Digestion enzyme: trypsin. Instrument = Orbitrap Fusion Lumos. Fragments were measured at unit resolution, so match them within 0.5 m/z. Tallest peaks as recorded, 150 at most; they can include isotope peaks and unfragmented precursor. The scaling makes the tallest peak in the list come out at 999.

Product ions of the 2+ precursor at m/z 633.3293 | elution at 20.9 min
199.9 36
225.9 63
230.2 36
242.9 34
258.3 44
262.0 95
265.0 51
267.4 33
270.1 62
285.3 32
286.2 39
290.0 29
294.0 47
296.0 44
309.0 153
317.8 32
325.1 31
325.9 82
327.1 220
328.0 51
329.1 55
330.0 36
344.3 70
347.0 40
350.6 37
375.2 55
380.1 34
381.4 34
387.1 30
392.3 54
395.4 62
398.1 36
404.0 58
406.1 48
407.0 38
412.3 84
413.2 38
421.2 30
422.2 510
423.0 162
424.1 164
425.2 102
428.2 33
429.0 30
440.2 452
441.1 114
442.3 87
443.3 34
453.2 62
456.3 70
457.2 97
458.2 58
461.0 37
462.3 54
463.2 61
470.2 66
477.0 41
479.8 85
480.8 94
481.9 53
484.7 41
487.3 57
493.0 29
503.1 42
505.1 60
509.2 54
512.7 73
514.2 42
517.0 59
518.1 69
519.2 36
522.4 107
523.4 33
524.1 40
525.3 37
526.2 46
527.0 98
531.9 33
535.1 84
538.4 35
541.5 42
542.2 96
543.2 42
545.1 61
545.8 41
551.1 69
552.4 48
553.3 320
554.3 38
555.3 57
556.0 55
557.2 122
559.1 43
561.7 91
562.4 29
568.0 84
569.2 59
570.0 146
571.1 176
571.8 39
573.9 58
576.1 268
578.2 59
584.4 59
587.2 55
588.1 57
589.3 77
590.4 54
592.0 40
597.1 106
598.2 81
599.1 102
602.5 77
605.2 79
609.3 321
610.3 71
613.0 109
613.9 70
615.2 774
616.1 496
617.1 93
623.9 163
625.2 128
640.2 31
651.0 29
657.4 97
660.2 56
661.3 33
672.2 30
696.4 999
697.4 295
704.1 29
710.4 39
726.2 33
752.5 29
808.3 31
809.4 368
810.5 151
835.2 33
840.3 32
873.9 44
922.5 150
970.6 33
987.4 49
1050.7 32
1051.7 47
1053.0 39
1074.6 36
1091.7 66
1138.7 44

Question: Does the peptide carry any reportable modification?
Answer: Yes, the following: oxidation on M8.

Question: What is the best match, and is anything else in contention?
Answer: QSQLLSSM[+15.9949]LSR
How sure: 0.99

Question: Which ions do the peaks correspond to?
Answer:
262.0 → y2
327.1 → b3-NH3
375.2 → y3
440.2 → b4-NH3
441.1 → b4-NH3 iso1
457.2 → b4
522.4 → y4
523.4 → y4 iso1
553.3 → b5-NH3
554.3 → b5-NH3 iso1
609.3 → y5
610.3 → y5 iso1
657.4 → b6
696.4 → y6
697.4 → y6 iso1
809.4 → y7
810.5 → y7 iso1
922.5 → y8
987.4 → b9-NH3

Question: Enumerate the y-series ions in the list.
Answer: y2, y3, y4, y5, y6, y7 and y8.